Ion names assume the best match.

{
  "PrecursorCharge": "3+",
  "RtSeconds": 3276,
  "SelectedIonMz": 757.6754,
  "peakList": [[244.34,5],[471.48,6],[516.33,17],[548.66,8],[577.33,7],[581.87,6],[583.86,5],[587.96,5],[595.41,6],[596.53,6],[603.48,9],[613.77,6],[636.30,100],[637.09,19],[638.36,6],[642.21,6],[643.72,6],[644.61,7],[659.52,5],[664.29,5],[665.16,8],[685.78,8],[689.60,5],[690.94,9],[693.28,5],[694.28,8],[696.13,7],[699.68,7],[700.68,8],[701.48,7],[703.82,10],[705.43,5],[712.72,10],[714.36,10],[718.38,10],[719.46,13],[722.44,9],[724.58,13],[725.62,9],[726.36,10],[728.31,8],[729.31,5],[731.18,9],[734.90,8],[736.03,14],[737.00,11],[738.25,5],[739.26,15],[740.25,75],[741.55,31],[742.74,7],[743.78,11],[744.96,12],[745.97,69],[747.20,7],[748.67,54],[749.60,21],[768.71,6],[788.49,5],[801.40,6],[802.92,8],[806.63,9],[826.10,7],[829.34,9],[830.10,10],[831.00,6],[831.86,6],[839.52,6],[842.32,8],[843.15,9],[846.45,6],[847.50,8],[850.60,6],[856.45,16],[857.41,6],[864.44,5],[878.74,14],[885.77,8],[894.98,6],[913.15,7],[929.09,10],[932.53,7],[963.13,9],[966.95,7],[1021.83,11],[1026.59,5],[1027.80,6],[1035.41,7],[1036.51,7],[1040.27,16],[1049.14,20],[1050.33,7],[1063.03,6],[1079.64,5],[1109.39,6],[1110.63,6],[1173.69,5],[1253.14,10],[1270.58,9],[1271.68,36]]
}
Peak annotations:
- 516.33: y4
- 603.48: y5 +S
- 718.38: y6 +D
- 847.50: y7 +E
- 581.87: y10(2+) +GEE
- 638.36: y11(2+) +I
- 788.49: y14(2+) +AND
- 963.13: y17(2+) +TFT
- 595.41: b6
- 1109.39: b11
- 583.86: b12(2+) +G
- 712.72: b14(2+) +EE
- 878.74: b17(2+) +EDS
- 1049.14: b20(2+) +PMI
- 829.34: y7-H2O
- 577.33: b6-H2O
- 703.82: b14-H2O(2+)
Peptide candidates:
- SGTTTFTANDIGEEEDSPMIR (90%)
Calculated monoisotopic mass: 2270.0009 Da | Error: +1.5 ppm | Bonds covered: 11 of 20 | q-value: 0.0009 | Measured neutral mass: 2270.004 Da | Stretches of unproven order: S1-T4, T5-F6, A8-D10, P18-I20

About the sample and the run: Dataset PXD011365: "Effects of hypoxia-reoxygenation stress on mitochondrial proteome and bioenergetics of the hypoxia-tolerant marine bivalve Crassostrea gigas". organism=Magallana gigas. Recorded for this sample: material: gill mitochondria. Digestion was done with trypsin. Tandem mass spectra were obtained by CID. The fragment scans are low resolution (about ±0.5 m/z).